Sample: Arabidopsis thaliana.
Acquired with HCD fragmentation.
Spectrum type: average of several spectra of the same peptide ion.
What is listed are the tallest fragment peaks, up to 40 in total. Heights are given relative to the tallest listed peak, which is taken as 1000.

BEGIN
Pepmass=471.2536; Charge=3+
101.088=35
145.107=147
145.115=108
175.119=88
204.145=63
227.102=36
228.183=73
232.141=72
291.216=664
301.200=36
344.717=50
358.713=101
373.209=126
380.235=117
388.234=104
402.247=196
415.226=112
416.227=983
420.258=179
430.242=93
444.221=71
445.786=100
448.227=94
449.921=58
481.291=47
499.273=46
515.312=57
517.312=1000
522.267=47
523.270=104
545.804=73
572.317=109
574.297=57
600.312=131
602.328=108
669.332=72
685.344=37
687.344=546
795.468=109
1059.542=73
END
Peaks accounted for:
mz,ion
291.216,y1
420.258,y2
517.312,y3
232.141,b1
448.227,b5 2+
402.247,y2-H2O
444.221,b3-CH4SO
204.145,a1
449.921,parent-CH4SO 3+
145.107,intact tag
Peptide: (+144.10)-SM(+15.99)EK(+144.10)DPEK(+144.10) - very strong
Modified residues: an iTRAQ 4-plex tag on the N-terminus, oxidation on M2, an iTRAQ 4-plex tag on K4 and an iTRAQ 4-plex tag on K8
Backbone bonds with an ion: 4 of 7
From protein: Chlorophyll a-b binding protein 6, chloroplastic (LHCA1, Q01667)